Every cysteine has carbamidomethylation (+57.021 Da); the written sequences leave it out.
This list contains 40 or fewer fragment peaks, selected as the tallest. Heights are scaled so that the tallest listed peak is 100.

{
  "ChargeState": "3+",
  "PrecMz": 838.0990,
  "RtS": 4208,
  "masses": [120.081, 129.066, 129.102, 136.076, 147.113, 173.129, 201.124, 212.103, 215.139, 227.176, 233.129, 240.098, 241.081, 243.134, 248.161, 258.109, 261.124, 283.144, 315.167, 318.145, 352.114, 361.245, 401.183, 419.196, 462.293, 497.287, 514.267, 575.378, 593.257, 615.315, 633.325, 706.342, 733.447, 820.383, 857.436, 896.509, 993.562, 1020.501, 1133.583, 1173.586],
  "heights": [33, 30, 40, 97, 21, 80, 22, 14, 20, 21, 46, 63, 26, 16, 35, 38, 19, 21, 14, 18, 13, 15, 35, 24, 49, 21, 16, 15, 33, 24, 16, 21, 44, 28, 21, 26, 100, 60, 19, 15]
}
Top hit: SLGGLKEDGYIEQEPYGTITLTK (high)
Precursor error: +0.3 ppm
Protein: Transcriptional regulator MntR (TDE_0114, Q73RH4)
Residues: 51-73
Organism: Treponema denticola
Precursor neutral mass: 2511.275 Da
Stretches of unproven order: S1-L2, L5-G9, E12-E14, G17-T18
Fragment assignments:
mz,ion
129.10,y1-H2O
136.08,immonium Y
147.11,y1
173.13,a2
201.12,b2
215.14,int. TI
233.13,int. PY-CO
240.10,int. EQ-H2O
243.13,int. IE
248.16,y2
258.11,int. EQ
261.12,int. PY
315.17,b4
318.15,int. PYG
361.25,y3
419.20,int. PYGT
462.29,y4
497.29,y9 2+
575.38,y5
633.33,int. PYGTIT
733.45,y7
857.44,b9
896.51,y8
993.56,y9
1020.50,b10
1133.58,b11

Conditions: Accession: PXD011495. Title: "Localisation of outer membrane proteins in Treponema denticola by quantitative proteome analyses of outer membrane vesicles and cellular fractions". Organism of origin: Treponema denticola ATCC 35405. SDS-PAGE for 6 min, in-gel trypsin digestion, Orbitrap (Q Exactive) LC-MS/MS, label-free quantification with MaxQuant. Conditions of this sample: strain: ATCC 35405. The protein sample was treated with trypsin for digestion. Fragmentation: HCD; instrument: Q Exactive.